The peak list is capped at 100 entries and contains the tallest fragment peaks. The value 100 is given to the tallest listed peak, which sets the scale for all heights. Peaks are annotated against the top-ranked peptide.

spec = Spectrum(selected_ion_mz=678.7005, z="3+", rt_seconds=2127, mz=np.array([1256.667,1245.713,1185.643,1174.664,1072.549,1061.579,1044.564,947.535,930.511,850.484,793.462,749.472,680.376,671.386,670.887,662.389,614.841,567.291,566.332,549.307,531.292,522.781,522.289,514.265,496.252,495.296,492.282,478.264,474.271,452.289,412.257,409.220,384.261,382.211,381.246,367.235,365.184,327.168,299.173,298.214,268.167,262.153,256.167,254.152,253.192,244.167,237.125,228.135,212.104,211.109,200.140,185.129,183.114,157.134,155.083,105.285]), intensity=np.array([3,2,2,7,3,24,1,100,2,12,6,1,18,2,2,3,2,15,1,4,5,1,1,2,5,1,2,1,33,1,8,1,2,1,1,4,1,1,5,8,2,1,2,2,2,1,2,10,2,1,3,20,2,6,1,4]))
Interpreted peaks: 244.167 is y2, 749.472 is y7, 256.167 is b3, 412.257 is b5, 384.261 is a5
Leading candidate: AAIVGEMGELENAAAILHPK, 0.60
Neutral mass: 2033.080 Da

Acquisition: The biological material was derived from Acididesulfobacillus acetoxydans. Experimental condition: strain: DSM 29876; material: cells; medium: anoxic basal medium with glycerol and yeast extract; time: mid-exponential phase; treatment: sulfate as electron acceptor (20 mM sulfate). Proteolysis: trypsin. Tandem mass spectra were obtained on Orbitrap Exploris 480 by means of HCD fragmentation.